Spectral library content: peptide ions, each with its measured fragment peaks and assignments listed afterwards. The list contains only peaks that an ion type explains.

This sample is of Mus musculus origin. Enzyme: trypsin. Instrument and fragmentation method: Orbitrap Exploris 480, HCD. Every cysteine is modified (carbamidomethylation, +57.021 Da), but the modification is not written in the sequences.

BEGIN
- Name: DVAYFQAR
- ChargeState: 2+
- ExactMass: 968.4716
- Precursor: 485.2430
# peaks
* (120.0808,177) [immonium F]
* (136.0759,241) [immonium Y]
* (175.1188,226) [y1]
* (187.1079,1000) [a2]
* (215.1030,407) [b2]
* (286.1420,148) [b3]
* (521.2831,372) [y4]
* (684.3478,452) [y5]
* (755.3843,887) [y6]
END
Posterior probability: 99%

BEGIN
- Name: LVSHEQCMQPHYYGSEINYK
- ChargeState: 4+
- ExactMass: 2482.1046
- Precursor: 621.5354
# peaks
* (110.0713,420) [immonium H]
* (129.1023,252) [y1-H2O]
* (136.0761,478) [immonium Y]
* (147.1132,213) [y1]
* (185.1649,1000) [a2]
* (207.1249,137) [PH-CO internal]
* (213.1607,239) [b2]
* (225.0988,465) [SH internal]
* (235.1199,167) [PH internal]
* (310.1763,203) [y2]
* (424.2177,186) [y3]
* (537.3035,174) [y4]
* (685.8187,315) [y11^2]
* (728.6486,337) [y17^3]
* (757.6581,698) [y18^3]
* (790.6861,515) [y19^3]
* (810.4058,270) [y7]
* (854.3931,111) [b7]
* (950.8987,121) [y15-NH3^2]
* (973.4679,302) [y8]
* (1023.9438,275) [y16^2]
* (1136.5253,313) [y9]
* (1370.6422,173) [y11]
END
Posterior probability: 99%